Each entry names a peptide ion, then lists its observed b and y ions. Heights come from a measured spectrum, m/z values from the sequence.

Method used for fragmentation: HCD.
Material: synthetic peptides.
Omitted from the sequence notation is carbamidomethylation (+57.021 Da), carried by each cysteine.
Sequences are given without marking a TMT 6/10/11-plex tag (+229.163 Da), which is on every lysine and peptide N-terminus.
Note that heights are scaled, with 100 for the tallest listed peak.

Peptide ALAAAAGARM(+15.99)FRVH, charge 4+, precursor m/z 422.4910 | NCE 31
156.077[10] y1,255.145[2] y2,301.207[37] b1,354.187[8] y9³⁺,
377.866[5] y10³⁺,411.246[1] y3,414.291[80] b2,478.273[2] b12³⁺,
485.328[100] b3,495.259[30] y8²⁺,530.777[43] y9²⁺,556.366[46] b4,
566.296[30] y10²⁺,601.814[10] y11²⁺,627.403[8] b5,637.333[2] y12²⁺

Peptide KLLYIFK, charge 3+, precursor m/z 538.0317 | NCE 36
294.218[32] b1²⁺,350.760[64] b2²⁺,376.276[35] y1,407.302[100] b3²⁺,
488.833[75] b4²⁺,523.344[78] y2,545.375[35] b5²⁺,587.428[9] b1,
618.910[8] b6²⁺,636.428[40] y3,700.512[6] b2,799.492[55] y4,
813.596[9] b3,912.576[16] y5,976.660[12] b4,1025.660[13] y6,
1089.744[5] b5,1236.812[2] b6

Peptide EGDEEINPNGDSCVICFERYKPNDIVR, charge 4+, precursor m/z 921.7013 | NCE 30
175.119[7] y1,359.213[4] b1,387.271[17] y3,463.944[2] y9³⁺,
502.298[2] y4,531.261[14] b3,660.304[20] b4,695.412[2] y9²⁺,
713.394[4] y6,733.385[2] y15³⁺,762.396[17] y16³⁺,789.346[87] b5,
819.745[4] y18³⁺,857.760[4] y19³⁺,890.111[100] y20³⁺,902.430[52] b6,
928.125[17] y21³⁺,965.820[6] y22³⁺,970.025[12] y13²⁺,991.137[4] b21³⁺,
1016.473[77] b7,1019.559[10] y14²⁺,1099.845[5] b24³⁺,1143.090[25] y16²⁺,
1170.562[5] b26³⁺,1200.604[14] y17²⁺,1229.115[38] y18²⁺,1286.136[23] y19²⁺,
1334.662[73] y20²⁺,1391.684[12] y21²⁺,1399.617[5] b11

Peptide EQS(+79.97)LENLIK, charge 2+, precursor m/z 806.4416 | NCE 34
359.213[43] b1,376.276[100] y1,487.271[27] b2,489.360[33] y2,
602.444[13] y3,716.487[26] y4,845.529[17] y5,896.396[4] b5,
958.613[16] y6,1010.439[5] b6,1123.523[4] b7,1236.607[3] b8

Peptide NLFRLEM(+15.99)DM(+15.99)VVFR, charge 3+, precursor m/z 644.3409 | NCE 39
175.119[100] y1,322.187[17] y2,344.213[24] b1,380.737[34] b4²⁺,
421.256[22] y3,437.279[5] b5²⁺,457.297[58] b2,501.800[36] b6²⁺,
520.324[24] y4,575.318[9] b7²⁺,604.366[43] b3,632.831[36] b8²⁺,
667.360[8] y5,706.349[9] b9²⁺,755.883[5] b10²⁺,805.418[2] b11²⁺

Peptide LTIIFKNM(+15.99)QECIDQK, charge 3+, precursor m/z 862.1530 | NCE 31
343.254[38] b1,376.276[24] y1,444.302[19] b2,504.334[100] y2,
557.386[24] b3,587.902[19] b6²⁺,619.361[24] y3,644.923[19] b7²⁺,
670.470[24] b4,718.441[10] b8²⁺,732.445[10] y4,782.470[14] b9²⁺,
846.992[14] b10²⁺,884.460[5] y10²⁺,892.476[24] y5,927.007[10] b11²⁺,
957.995[14] y11²⁺,983.549[14] b12²⁺,1014.537[14] y12²⁺,1021.519[10] y6,
1041.062[48] b13²⁺,1071.079[5] y13²⁺,1105.092[5] b14²⁺,1121.602[24] y14²⁺,
1149.577[10] y7

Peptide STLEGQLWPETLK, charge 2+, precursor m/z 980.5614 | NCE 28
317.202[7] b1,376.276[29] y1,418.250[8] b2,489.360[11] y2,
531.334[15] b3,590.407[14] y3,660.377[25] b4,717.398[9] b5,
719.450[3] y4,816.503[100] y5,845.457[23] b6,958.541[61] b7,
1002.582[38] y6,1115.666[11] y7,1144.620[61] b8,1243.725[3] y8,
1300.746[17] y9,1370.715[6] b10,1429.789[5] y10,1471.763[4] b11,
1584.847[6] b12